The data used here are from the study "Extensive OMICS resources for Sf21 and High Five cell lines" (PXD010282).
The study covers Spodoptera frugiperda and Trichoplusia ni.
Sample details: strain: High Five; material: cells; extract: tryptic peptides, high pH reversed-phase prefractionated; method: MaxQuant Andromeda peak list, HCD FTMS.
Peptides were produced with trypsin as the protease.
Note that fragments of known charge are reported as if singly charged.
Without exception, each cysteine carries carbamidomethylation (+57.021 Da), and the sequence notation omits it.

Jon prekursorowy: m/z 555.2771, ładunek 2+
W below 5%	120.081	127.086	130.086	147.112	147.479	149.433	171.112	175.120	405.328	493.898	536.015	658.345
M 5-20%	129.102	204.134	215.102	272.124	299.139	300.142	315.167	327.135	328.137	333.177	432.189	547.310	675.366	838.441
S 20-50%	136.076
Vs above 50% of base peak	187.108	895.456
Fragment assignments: 147.112 y1 +K, 204.134 y2 +G, 333.177 y3 +E, 547.310 y5 +TI, 675.366 y6 +Q, 838.441 y7 +Y, 895.456 y8 +G, 215.102 b2 +DV, 272.124 b3 +G, 129.102 y1-H2O, 130.086 y1-NH3, 315.167 y3-H2O, 658.345 y6-NH3, 187.108 a2, 136.076 Y immonium
Candidate peptides:
1. DVGYQTIEGK | 0.99
Modified residues: none | Molecular formula: C48H76N12O18 | Mass error: -0.4 ppm | Bond coverage: 7 of 9 | Order taken from the database: D1-V2, T6-I7